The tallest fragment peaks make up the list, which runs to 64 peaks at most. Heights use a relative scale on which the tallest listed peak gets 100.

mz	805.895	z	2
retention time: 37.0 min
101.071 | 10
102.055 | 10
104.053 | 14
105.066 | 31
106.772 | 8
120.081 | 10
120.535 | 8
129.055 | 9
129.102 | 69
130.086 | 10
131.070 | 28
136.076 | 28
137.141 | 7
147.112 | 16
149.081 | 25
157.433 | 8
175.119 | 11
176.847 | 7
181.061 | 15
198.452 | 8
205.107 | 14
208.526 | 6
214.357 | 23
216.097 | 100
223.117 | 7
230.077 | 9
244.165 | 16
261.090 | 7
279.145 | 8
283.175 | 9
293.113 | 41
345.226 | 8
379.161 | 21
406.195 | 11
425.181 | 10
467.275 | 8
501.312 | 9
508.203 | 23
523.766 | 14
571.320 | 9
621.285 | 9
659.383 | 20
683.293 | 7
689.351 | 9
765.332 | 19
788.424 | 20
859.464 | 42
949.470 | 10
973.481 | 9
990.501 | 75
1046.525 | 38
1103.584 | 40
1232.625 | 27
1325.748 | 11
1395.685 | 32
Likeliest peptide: SQYEIMAEK(glut)NRK
Match confidence: 90%
Close rivals: none close
Matched intensity: 60%
Backbone bonds with an ion: 8 of 11
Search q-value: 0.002
From protein: Keratin, type I cytoskeletal 19 (Krt19, P19001)
Neutral mass: 1609.775 Da
Fragment annotation:
* 101.07 = Imm-Q
* 102.06 = Imm-E
* 104.05 = Imm-M
* 129.10 = y_1-H2O
* 130.09 = y_1-NH3
* 136.08 = Imm-Y
* 147.11 = y_1
* 216.10 = b_2
* 293.11 = internal-YE
* 379.16 = b_3
* 406.20 = internal-YEI
* 508.20 = b_4
* 621.29 = b_5
* 659.38 = y_4
* 788.42 = y_5
* 859.46 = y_6
* 973.48 = y_7-NH3
* 990.50 = y_7
* 1103.58 = y_8
* 1232.63 = y_9
* 1395.69 = y_10

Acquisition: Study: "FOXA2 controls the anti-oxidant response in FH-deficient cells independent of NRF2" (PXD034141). The origin of the sample is Mus musculus. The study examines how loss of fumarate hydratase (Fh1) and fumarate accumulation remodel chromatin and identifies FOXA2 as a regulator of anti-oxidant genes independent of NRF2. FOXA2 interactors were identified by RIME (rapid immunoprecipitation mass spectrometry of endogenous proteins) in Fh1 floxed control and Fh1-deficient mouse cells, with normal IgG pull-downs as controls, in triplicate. The sample: strain: Fh1-/- clone 1 cell line; material: cells; genotype: Fh1 knockout; time: 48 hours culture; extract: RIME immunoprecipitation, on-bead tryptic digest. Protease: trypsin. Fragment spectra were generated by HCD and measured on Q Exactive HF.